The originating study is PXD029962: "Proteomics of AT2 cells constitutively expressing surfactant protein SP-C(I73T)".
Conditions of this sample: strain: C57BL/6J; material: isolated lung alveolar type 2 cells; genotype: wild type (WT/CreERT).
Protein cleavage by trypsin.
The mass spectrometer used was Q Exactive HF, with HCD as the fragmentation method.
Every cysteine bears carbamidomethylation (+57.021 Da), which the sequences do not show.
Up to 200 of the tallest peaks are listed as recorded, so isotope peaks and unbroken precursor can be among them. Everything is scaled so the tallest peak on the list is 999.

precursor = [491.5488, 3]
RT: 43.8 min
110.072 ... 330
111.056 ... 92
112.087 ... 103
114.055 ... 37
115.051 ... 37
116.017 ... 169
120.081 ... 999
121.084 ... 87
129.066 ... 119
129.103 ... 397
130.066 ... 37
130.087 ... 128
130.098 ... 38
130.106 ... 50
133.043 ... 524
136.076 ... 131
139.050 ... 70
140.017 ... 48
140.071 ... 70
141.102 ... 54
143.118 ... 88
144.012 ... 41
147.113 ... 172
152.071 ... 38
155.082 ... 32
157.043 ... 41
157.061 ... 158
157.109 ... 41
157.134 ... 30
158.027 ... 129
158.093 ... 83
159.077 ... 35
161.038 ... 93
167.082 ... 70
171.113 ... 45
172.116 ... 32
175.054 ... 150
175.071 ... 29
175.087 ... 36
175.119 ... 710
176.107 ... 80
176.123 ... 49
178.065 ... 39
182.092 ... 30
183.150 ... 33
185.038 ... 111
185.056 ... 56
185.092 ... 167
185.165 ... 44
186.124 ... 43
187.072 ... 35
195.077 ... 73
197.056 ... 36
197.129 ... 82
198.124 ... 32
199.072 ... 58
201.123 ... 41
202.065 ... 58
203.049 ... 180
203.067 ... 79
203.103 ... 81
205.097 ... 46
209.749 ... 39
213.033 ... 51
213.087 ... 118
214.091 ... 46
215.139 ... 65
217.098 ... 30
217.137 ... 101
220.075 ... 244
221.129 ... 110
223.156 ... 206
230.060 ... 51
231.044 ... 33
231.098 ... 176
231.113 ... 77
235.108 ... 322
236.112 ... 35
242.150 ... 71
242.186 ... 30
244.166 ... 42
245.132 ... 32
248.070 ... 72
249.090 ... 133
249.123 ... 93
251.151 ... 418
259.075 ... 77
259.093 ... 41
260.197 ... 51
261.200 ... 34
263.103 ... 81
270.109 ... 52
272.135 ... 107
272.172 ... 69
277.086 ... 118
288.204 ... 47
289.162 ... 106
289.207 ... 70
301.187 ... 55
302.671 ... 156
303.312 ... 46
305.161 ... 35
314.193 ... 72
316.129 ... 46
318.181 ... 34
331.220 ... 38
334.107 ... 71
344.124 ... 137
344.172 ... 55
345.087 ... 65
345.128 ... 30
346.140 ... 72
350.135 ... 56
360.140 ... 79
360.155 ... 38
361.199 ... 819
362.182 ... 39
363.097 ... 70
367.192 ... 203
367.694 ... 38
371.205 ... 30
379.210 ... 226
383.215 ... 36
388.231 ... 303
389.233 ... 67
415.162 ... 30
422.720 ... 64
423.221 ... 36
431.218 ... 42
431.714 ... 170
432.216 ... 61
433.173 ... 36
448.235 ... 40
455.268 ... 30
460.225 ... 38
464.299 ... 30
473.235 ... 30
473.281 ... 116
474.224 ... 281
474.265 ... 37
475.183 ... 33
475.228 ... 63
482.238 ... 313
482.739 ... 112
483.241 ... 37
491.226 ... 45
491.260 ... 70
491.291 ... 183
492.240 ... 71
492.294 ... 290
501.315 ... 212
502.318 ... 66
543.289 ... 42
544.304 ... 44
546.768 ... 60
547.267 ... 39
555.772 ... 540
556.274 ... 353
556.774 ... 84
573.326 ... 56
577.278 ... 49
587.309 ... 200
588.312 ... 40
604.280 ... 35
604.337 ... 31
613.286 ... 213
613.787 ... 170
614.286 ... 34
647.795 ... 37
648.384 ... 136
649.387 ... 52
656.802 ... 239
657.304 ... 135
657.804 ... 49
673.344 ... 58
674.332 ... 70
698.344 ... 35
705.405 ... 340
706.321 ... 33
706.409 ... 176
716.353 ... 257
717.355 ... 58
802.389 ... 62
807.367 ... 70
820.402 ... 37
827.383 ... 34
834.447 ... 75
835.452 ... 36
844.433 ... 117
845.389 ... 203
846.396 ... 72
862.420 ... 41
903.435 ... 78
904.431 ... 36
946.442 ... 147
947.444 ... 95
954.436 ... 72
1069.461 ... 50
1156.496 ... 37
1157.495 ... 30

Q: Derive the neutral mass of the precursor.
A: 1471.625 Da, from (m/z − 1.00728) × 3.

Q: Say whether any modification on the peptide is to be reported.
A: No reportable modification.

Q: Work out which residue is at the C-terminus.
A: It is arginine (R).

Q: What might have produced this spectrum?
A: CSDFTEEICRR, probability 99%

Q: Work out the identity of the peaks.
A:
112.09: imm(R-NH3)
120.08: imm(F)
121.08: imm(F) isotope
133.04: a1+
157.11: y1-H2O+
158.09: y1-NH3+
175.12: y1+
176.12: y1+ isotope
220.08: a2+
230.06: b2-H2O+
248.07: b2+
302.67: y4++
314.19: y2-NH3+
331.22: y2+
345.09: b3-H2O+
350.14: internal SDF
360.14: internal TEE
363.10: b3+
367.19: y5++
367.69: y5++ isotope
431.71: y6++
432.22: y6++ isotope
473.24: y7-H2O++
474.22: y3-NH3+
475.23: y3-NH3+ isotope
482.24: y7++
482.74: y7++ isotope
483.24: y7++ 2nd isotope
546.77: y8-H2O++
547.27: y8-H2O++ isotope
555.77: y8++
556.27: y8++ isotope
556.77: y8++ 2nd isotope
587.31: y4-NH3+
588.31: y4-NH3+ isotope
604.28: y9-H2O++
604.34: y4+
613.29: y9++
613.79: y9++ isotope
614.29: y9++ 2nd isotope
647.80: y10-H2O++
656.80: y10++
657.30: y10++ isotope
657.80: y10++ 2nd isotope
716.35: y5-NH3+
717.36: y5-NH3+ isotope
845.39: y6-NH3+
846.40: y6-NH3+ isotope
862.42: y6+
946.44: y7-NH3+
947.44: y7-NH3+ isotope

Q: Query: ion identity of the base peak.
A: For m/z 120.081, the assignment is imm(F): the immonium ion of phenylalanine.

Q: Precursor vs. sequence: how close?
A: The error is +4.2 ppm relative to the theoretical m/z of 491.5467.

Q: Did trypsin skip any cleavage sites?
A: The chain stayed uncut after R10, which makes 1.

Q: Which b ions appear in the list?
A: b2 and b3.